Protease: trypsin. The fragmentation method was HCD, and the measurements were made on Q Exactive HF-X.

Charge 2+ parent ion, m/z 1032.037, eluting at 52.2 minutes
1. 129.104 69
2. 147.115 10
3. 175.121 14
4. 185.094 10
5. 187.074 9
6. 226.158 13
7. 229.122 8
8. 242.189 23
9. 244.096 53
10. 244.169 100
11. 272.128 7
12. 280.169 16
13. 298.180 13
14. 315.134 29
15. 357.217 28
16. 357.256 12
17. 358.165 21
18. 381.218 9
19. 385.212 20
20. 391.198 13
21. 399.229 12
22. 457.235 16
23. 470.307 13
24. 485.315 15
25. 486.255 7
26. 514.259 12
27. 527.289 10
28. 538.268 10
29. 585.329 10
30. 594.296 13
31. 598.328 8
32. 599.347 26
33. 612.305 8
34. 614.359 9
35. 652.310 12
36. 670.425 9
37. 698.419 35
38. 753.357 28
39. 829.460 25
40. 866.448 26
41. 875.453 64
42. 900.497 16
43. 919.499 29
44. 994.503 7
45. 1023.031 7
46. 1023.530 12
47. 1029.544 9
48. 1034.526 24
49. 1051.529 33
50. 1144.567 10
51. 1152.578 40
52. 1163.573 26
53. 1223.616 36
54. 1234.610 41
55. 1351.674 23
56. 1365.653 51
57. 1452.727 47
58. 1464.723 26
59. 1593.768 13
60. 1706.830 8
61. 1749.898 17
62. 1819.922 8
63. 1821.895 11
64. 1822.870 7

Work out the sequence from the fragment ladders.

The precursor, m/z 1032.037 with charge state 2+, has neutral mass 2062.059 Da.

In the y series, reading runs from the C-terminus and begins at water plus a proton (19.018):
y1 147.115: +128.097 = K
y2 244.169: +97.054 = P
y3 357.256: +113.087 = L/I
y4 485.315: +128.059 = Q
y5 614.359: +129.044 = E
y(n) 919.499: +305.140 = an unread stretch
y(n) 1034.526: +115.027 = D
y(n) 1163.573: +129.047 = E
y(n) 1234.610: +71.037 = A
y(n) 1365.653: +131.043 = M
y(n) 1464.723: +99.070 = V
y(n) 1593.768: +129.045 = E
y(n) 1821.895: +228.127 = a gap (could be D + L/I, or E + V, in either order)
From the last y ion to the whole peptide (MH+): 241.17 = a gap (could be K + L/I, in either order)

b ladder (N-terminus first), start = proton (1.007):
b2 242.189: +241.182 = a gap (could be K + L/I, in either order)
b3 357.217: +115.028 = D
b4 470.307: +113.090 = L/I
b5 599.347: +129.040 = E
b6 698.419: +99.072 = V
b7 829.460: +131.041 = M
b8 900.497: +71.037 = A
b9 1029.544: +129.047 = E
b10 1144.567: +115.023 = D

Putting the steps together: {241.182}DLEVMAED{305.140}EQLPK. This is not a full sequence. L stands for leucine or isoleucine, which have the same mass.

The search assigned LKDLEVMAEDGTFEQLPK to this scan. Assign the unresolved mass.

LK weighs 241.179, for the gap of 241.182.
GTF weighs 305.138, for the gap of 305.140.
The peptide's calculated mass is 2062.029 Da.

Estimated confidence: very high
Peak labels: 129.104 (y1-H2O), 147.115 (y1), 226.158 (y2-H2O), 229.122 (int. DL), 242.189 (b2), 244.169 (y2), 357.217 (b3), 357.256 (y3), 358.165 (int. DLE), 457.235 (int. DLEV), 470.307 (b4), 485.315 (y4), 599.347 (b5), 614.359 (y5), 670.425 (a6), 698.419 (b6), 829.460 (b7), 900.497 (b8), 919.499 (y8), 1023.031 (parent-H2O^2), 1023.530 (parent-NH3^2), 1029.544 (b9), 1034.526 (y9), 1144.567 (b10), 1163.573 (y10), 1234.610 (y11), 1365.653 (y12), 1464.723 (y13), 1593.768 (y14), 1706.830 (b15), 1821.895 (y16)